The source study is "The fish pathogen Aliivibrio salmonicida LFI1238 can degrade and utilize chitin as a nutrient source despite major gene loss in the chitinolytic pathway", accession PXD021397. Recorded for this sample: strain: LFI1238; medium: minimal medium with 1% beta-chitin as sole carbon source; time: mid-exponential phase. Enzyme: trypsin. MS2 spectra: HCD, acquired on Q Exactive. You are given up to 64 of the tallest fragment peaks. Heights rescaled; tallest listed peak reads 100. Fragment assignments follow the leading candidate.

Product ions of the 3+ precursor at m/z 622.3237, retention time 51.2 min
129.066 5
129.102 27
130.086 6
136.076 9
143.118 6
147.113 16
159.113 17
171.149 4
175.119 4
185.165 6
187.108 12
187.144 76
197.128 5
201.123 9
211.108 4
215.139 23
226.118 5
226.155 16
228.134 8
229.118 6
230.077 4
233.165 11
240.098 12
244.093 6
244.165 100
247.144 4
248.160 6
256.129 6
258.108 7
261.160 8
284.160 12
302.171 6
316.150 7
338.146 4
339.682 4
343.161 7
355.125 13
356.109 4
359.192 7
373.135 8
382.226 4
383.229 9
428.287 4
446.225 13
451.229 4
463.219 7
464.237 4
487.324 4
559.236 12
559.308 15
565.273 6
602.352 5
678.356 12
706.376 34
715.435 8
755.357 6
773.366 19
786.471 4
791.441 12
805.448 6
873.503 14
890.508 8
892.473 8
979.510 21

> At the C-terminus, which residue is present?
That is lysine (K).

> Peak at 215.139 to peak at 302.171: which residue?
The difference is 87.032, which corresponds to serine (S), residue mass 87.032.

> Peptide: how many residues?
Number of residues: 17.

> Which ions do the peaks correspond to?
129.102 = y1-H2O, 130.086 = y1-NH3, 147.113 = y1, 159.113 = internal-SV-CO, 187.108 = internal-SV, 187.144 = a2, 197.128 = b2-H2O, 201.123 = internal-IS, 211.108 = internal-VE-H2O, 215.139 = b2, 226.155 = y2-H2O, 229.118 = internal-VE, 233.165 = internal-FL-CO, 240.098 = internal-EQ-H2O, 244.093 = internal-QD, 244.165 = y2, 247.144 = internal-VF, 258.108 = internal-EQ, 261.160 = internal-FL, 284.160 = b3-H2O, 302.171 = b3, 316.150 = internal-SVE, 355.125 = internal-EQD-H2O, 359.192 = y3, 373.135 = internal-EQD, 383.229 = b4-H2O, 446.225 = y4, 463.219 = internal-FLSD, 559.308 = y5, 706.376 = y6, 755.357 = b7-H2O, 773.366 = b7, 805.448 = y7, 892.473 = y8, 979.510 = y9

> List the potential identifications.
TISVEQDISSVFLSDPK
Est. probability: 99%
Likely also present: VQAEHLIVVSAIDNLLK, charge 3, m/z 621.37; its peaks: 228.134 = b2, 487.324 = y4, 565.273 = b5, 602.352 = y5, 678.356 = b6, 715.435 = y6, 786.471 = y7, 791.441 = b7, 873.503 = y8, 890.508 = b8